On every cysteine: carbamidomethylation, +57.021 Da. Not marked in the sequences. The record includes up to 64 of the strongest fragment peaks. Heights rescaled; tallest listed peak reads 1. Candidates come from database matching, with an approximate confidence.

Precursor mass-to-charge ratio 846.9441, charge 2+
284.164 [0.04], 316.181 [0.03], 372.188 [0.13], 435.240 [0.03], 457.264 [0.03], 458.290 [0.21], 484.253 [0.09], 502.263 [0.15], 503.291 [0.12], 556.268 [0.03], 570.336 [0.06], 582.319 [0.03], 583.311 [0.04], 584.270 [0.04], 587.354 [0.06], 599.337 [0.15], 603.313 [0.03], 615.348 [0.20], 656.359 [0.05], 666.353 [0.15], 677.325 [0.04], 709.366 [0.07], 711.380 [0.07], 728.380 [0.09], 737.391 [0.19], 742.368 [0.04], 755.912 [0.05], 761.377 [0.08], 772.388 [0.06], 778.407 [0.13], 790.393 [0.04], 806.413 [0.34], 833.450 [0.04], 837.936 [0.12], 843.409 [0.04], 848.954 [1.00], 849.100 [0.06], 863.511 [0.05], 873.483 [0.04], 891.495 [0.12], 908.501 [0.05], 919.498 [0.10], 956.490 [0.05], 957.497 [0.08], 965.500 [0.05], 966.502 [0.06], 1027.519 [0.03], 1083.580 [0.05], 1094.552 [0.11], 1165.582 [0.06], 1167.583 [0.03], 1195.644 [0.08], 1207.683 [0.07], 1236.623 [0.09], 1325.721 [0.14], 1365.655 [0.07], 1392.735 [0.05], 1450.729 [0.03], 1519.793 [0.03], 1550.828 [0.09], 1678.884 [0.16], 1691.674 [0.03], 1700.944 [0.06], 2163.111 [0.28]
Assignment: K(hib)LEAAEDIAYQLSR
Reliability: fairly high, 90%
Theoretical neutral mass: 1691.8730 Da
Cleavages seen: 9 of 13
Measured neutral mass: 1691.874 Da
Annotated peaks: 457.26: b3 | 503.29: y4 | 599.34: b5 | 666.35: y5 | 728.38: b6 | 737.39: y6 | 833.45: y7-NH3 | 837.94: precursor-H2O^2+ | 843.41: b7 | 956.49: b8 | 965.50: y8 | 966.50: y8 isotope | 1027.52: b9 | 1094.55: y9 | 1165.58: y10 | 1236.62: y11 | 1365.66: y12

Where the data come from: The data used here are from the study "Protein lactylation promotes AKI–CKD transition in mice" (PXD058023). Source species: Mus musculus. Experimental condition: material: kidney. enzyme=trypsin. Source instrument: timsTOF Pro. Fragments with a clear isotope pattern were recalculated as singly charged ions.